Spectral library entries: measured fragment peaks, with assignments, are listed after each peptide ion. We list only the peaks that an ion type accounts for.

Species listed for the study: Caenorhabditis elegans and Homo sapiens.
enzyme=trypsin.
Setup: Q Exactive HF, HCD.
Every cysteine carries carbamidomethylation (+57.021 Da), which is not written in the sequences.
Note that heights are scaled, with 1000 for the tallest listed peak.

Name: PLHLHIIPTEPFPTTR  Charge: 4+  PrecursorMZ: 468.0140
158.09 60 [y1-NH3]
175.12 267 [y1]
183.15 76 [a2]
211.14 52 [b2]
276.17 50 [y2]
310.14 168 [int PTE-H2O]
328.15 124 [int PTE]
348.20 51 [b3]
377.21 173 [y3]
425.20 65 [int PTEP]
456.25 110 [y4-H2O]
457.24 86 [y4-NH3]
461.29 60 [b4]
474.27 1000 [y4]
570.35 50 [a5]
598.34 150 [b5]
711.43 245 [b6]
718.39 81 [y6]
824.51 306 [b7]
Certainty: firm

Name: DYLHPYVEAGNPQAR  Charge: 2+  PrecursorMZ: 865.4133
136.08 62 [imm(Y)]
175.12 115 [y1]
251.10 119 [a2]
279.10 116 [b2]
471.27 74 [y4]
501.24 154 [a4]
529.24 186 [b4]
660.83 54 [y12-H2O++]
661.33 84 [y12-NH3++]
713.37 105 [y7]
842.42 76 [y8]
941.46 63 [y9]
1104.55 98 [y10]
1201.59 1000 [y11]
Certainty: firm

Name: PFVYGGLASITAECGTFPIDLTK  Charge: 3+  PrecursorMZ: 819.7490
173.09 187 [int TA]
217.13 232 [a2]
245.13 511 [b2]
248.16 304 [y2]
326.17 525 [int PID]
344.20 278 [b3]
476.27 274 [y4]
589.34 123 [y5]
686.40 1000 [y6]
734.38 291 [b7]
805.42 210 [b8]
833.47 214 [y7]
874.45 153 [b9-H2O]
892.45 219 [b9]
991.54 352 [y9]
1088.56 149 [b11-H2O]
1151.58 165 [y10]
Certainty: firm